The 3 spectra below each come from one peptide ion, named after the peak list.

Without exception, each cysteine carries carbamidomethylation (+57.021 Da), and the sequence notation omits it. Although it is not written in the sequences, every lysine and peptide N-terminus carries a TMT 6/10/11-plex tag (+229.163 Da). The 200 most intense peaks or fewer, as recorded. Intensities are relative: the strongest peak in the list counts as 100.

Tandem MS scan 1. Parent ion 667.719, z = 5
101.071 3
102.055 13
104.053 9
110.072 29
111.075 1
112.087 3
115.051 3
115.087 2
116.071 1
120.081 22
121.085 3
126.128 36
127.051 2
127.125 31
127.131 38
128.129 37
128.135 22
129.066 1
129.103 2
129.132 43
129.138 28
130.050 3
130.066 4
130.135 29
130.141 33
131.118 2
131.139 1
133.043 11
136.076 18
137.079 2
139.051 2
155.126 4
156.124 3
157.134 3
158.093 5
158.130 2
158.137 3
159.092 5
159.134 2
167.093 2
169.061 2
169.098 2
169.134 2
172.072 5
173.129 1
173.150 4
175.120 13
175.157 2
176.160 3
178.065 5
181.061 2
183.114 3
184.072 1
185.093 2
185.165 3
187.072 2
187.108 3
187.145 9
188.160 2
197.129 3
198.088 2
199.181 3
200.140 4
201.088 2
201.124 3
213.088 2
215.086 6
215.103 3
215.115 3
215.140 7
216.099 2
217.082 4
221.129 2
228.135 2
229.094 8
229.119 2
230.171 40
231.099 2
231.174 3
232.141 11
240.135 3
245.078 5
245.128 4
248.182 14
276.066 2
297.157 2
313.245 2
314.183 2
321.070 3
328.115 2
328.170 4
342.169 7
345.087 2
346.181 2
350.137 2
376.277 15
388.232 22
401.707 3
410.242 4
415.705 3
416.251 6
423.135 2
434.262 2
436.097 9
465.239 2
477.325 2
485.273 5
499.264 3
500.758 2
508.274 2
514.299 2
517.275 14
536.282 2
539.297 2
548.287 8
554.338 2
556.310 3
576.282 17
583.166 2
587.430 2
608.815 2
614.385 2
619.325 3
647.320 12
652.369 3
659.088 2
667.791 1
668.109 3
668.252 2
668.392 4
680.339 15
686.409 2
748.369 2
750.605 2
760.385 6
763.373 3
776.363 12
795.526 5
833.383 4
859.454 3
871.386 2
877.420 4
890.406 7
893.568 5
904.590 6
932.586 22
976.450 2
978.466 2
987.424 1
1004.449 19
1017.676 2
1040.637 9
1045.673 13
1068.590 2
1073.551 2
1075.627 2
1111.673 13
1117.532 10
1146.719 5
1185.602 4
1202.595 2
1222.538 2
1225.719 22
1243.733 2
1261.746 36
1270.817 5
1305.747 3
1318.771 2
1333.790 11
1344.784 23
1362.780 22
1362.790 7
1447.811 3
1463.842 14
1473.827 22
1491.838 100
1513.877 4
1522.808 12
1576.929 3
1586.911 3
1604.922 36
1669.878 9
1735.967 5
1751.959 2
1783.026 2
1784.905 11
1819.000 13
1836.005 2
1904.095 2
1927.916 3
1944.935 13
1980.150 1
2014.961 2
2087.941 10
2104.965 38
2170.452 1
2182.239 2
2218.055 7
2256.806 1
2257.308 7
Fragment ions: 102.055 Imm-E, 110.072 Imm-H, 111.075 Imm-H isotope, 120.081 Imm-F, 121.085 Imm-F isotope, 126.128 reporter, 127.125 reporter, 127.131 reporter, 128.129 reporter, 128.135 reporter, 129.132 reporter, 129.138 reporter, 130.135 reporter, 130.141 reporter, 131.139 reporter, 133.043 Imm-C(cam), 159.092 Imm-W, 229.094 internal GGN, 230.171 whole tag, 231.174 whole tag isotope, 376.277 y1, 416.251 b1, 423.135 internal CDF, 436.097 internal CCD, 508.274 y8+++, 548.287 a2, 576.282 b2, 583.166 internal CCDF, 619.325 a3, 647.320 b3, 748.369 a4, 776.363 b4, 833.383 b5, 890.406 b6, 893.568 y3, 976.450 a7, 987.424 b7-NH3, 1004.449 b7, 1040.637 y4, 1111.673 y5, 1117.532 b8, 1225.719 y6, 1362.780 y7, 1522.808 y8, 1669.878 y9, 1784.905 y10, 1927.916 y11-NH3, 1944.935 y11, 2087.941 y12-NH3, 2104.965 y12, 2218.055 y13
Peptide: WCAEGGNLICCDFCHNAFCKK - confident
PTMs: only the fixed ones; Elemental formula: C135[13C]12H223N36[15N]3O39S5; Protein match: Transcriptional regulator ATRX (ATRX, P46100); Protein's organism: Homo sapiens; Precursor neutral mass: 3333.559 Da

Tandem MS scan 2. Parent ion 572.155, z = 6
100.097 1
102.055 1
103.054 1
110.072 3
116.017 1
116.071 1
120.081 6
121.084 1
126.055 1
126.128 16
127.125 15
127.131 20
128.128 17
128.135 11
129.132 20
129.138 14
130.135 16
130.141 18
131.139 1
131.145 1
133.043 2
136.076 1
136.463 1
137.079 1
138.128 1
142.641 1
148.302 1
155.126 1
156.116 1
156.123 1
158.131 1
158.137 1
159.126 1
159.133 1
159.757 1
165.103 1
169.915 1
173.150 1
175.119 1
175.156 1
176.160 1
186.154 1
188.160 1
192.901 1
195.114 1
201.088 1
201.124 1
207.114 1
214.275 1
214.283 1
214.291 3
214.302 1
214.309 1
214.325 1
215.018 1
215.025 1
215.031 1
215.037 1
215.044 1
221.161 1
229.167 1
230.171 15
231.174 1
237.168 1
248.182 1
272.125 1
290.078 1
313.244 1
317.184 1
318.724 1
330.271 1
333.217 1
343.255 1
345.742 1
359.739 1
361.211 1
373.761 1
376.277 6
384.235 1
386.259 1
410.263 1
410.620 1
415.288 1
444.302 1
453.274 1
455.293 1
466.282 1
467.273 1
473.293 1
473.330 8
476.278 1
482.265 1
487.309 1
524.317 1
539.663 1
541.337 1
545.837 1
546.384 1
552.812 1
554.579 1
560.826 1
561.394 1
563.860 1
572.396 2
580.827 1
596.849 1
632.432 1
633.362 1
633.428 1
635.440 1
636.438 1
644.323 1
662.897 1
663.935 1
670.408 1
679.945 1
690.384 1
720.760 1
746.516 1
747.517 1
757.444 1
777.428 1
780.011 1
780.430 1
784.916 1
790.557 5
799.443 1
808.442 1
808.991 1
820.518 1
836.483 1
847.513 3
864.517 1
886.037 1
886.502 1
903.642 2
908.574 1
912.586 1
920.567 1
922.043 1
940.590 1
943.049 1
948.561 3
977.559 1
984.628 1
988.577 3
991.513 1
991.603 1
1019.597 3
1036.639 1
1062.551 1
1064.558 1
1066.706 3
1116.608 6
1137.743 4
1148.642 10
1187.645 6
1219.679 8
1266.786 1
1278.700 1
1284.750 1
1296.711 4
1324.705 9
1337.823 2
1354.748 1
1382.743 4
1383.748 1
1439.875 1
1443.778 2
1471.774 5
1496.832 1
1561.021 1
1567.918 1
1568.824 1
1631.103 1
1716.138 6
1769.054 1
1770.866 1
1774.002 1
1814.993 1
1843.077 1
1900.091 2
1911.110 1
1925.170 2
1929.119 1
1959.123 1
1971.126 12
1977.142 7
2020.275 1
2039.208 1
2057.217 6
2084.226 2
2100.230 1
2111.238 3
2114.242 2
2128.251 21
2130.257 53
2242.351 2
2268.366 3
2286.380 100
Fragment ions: 110.072 Imm-H, 120.081 Imm-F, 121.084 Imm-F isotope, 126.128 reporter, 127.125 reporter, 127.131 reporter, 128.128 reporter, 128.135 reporter, 129.132 reporter, 129.138 reporter, 130.135 reporter, 130.141 reporter, 131.139 reporter, 131.145 reporter, 133.043 Imm-C(cam), 230.171 whole tag, 231.174 whole tag isotope, 237.168 y2++, 317.184 y3++, 376.277 y1, 473.330 y2, 633.362 y3, 644.323 b4, 780.430 y4, 784.916 b10++, 922.043 y12-NH3++, 1116.608 b6, 1187.645 b7, 1296.711 a8, 1324.705 b8, 1443.778 a9, 1471.774 b9, 1568.824 b10
Peptide: GNQDKDAHFPPPSKQSLLFCPK - fairly confident
PTMs: only the fixed ones; Elemental formula: C144[13C]16H251N35[15N]4O41S; Protein match: OCIA domain-containing protein 2 (OCIAD2, Q56VL3); Protein's organism: Homo sapiens; Precursor neutral mass: 3426.886 Da

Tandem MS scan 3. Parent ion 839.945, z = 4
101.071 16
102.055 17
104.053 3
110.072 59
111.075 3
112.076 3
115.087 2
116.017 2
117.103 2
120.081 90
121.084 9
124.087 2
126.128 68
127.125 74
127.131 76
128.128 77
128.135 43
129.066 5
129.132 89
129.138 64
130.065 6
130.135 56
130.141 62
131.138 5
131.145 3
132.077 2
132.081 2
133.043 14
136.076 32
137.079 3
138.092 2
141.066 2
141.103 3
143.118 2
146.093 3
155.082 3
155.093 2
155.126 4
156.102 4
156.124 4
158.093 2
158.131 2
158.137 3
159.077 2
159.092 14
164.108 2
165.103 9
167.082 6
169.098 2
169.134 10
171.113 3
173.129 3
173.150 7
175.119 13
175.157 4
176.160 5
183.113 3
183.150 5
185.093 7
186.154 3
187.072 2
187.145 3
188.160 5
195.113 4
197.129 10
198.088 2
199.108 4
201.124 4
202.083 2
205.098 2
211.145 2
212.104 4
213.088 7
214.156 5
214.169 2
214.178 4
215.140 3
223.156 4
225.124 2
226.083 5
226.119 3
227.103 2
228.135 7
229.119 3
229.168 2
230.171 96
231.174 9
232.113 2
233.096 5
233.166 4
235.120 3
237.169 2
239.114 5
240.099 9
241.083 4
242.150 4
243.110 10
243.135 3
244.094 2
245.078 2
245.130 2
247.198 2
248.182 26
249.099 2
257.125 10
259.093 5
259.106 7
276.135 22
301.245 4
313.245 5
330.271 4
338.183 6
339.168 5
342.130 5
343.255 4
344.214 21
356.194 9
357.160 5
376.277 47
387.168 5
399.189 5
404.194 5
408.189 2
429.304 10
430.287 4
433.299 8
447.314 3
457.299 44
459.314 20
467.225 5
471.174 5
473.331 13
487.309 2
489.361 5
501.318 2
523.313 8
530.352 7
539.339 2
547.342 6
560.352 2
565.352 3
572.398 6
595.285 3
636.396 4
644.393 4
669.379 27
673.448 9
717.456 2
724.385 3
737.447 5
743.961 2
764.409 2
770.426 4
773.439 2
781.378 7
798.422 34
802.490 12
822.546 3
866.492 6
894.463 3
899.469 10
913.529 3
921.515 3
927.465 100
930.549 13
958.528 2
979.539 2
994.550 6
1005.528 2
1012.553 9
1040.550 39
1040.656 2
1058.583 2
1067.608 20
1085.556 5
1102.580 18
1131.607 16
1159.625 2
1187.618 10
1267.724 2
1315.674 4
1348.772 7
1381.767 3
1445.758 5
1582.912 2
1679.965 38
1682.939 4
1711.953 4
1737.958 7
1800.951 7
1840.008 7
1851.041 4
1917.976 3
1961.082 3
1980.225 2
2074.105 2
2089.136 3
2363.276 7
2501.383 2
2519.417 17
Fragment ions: 101.071 Imm-Q, 102.055 Imm-E, 104.053 Imm-M, 110.072 Imm-H, 111.075 Imm-H isotope, 120.081 Imm-F, 121.084 Imm-F isotope, 126.128 reporter, 127.125 reporter, 127.131 reporter, 128.128 reporter, 128.135 reporter, 129.132 reporter, 129.138 reporter, 130.135 reporter, 130.141 reporter, 131.138 reporter, 131.145 reporter, 173.129 internal SL-CO, 183.113 internal SL-H2O, 183.150 internal LP-CO, 185.093 internal PD-CO, 187.145 internal TI-CO, 197.129 internal TI-H2O, 201.124 internal SL, 202.083 internal NS, 211.145 internal LP, 213.088 internal PD, 214.156 internal QL-CO, 215.140 internal TI, 225.124 internal EI-H2O, 228.135 internal LN, 230.171 whole tag, 231.174 whole tag isotope, 241.083 internal EE-H2O, 242.150 internal QL, 243.110 internal NQ, 243.135 internal EI, 245.078 internal DE, 257.125 internal QQ, 259.093 internal EE, 276.135 internal FQ, 338.183 internal SLH, 342.130 internal PDE, 344.214 b1, 356.194 internal QLN, 376.277 y1, 404.194 internal FQQ, 429.304 a2, 457.299 b2, 459.314 y2-CH4SO, 471.174 internal PDEE, 523.313 y2, 572.398 y3-CH4SO, 636.396 y3, 669.379 b4, 673.448 y4-CH4SO, 737.447 y4, 770.426 a5, 798.422 b5, 802.490 y5-CH4SO, 866.492 y5, 899.469 a6, 927.465 b6, 930.549 y6-CH4SO, 994.550 y6, 1012.553 y15-H2O++, 1040.550 b7, 1067.608 y7-CH4SO, 1131.607 y7, 1159.625 a8, 1187.618 b8, 1267.724 y9-CH4SO, 1315.674 b9, 1381.767 y10-CH4SO, 1445.758 y10, 1800.951 y13
Peptide: NLPDEEIFQQLNQLNSLHQETIM[Oxidation]K - confident
PTMs: oxidation on M23; Elemental formula: C141[13C]8H240N36[15N]2O47S; Protein match: COMM domain-containing protein 8 (COMMD8, Q9NX08); Protein's organism: Homo sapiens; Precursor neutral mass: 3355.751 Da

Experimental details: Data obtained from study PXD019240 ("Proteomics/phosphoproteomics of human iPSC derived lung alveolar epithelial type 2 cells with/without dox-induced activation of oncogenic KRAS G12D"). Sample origin: Homo sapiens. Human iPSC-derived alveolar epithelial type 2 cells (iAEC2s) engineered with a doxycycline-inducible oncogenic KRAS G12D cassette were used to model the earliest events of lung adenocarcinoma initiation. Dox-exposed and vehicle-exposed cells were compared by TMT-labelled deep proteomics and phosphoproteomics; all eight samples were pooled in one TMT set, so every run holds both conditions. Protease for the digest: trypsin. MS instrument: Q Exactive HF-X. Fragment peaks have been charge-reduced to 1+ wherever their charge could be determined.